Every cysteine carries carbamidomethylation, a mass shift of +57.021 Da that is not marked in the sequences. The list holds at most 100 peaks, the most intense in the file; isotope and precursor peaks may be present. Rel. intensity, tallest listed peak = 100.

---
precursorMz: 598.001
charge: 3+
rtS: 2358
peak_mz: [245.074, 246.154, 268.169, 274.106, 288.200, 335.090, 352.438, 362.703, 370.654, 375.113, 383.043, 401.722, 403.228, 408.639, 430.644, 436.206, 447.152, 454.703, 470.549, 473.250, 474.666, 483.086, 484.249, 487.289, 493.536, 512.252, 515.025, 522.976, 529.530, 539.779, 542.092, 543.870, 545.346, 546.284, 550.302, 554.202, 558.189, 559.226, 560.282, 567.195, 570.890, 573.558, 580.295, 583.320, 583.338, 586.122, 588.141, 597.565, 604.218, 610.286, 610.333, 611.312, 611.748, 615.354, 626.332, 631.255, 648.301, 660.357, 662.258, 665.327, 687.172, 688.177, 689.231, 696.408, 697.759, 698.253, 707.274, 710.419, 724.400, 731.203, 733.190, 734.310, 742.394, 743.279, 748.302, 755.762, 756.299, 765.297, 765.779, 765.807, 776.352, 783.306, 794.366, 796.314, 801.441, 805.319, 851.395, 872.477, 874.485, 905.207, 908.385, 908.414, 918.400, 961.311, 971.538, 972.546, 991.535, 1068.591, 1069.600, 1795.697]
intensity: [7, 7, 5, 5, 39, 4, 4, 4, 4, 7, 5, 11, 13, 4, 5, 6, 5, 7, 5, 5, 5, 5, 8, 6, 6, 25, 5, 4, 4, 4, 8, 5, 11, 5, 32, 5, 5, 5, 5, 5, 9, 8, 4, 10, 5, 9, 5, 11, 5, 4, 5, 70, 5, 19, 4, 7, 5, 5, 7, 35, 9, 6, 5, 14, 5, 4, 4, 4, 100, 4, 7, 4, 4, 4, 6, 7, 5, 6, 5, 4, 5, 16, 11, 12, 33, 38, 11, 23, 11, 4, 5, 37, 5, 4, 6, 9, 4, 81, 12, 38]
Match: REPEVIPVAWQQALR (high, 99%)
Formula: C81H130N24O22
Calculated mass: 1790.9792 Da
Intensity explained: 40%
Backbone bonds with an ion: 9 of 14
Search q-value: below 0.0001
Protein: Transmembrane protein (PGPGW) (CCNA_03461, A0A0H3CBN4)
Location: 95-109
Taxon: Caulobacter vibrioides
Neutral mass: 1790.981 Da
Order taken from the database: R1-E4, Q12-A13, L14-R15
Interpreted peaks:
- y(2), 288.200
- b(6)^2, 362.703
- a(4), 484.249
- y(4), 487.289
- b(4), 512.252
- a(5), 583.320
- b(5), 611.312
- y(5), 615.354
- b(6), 724.400
- y(6), 801.441
- y(7), 872.477
- y(8), 971.538
- b(9), 991.535
- y(9), 1068.591
- y(9) iso1, 1069.600

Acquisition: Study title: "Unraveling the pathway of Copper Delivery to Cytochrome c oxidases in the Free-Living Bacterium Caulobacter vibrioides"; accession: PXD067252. Taxon: Caulobacter vibrioides NA1000. The sample: strain: NA1000; material: whole cells. Cleavage enzyme: trypsin. Tandem mass spectra were obtained on timsTOF Pro.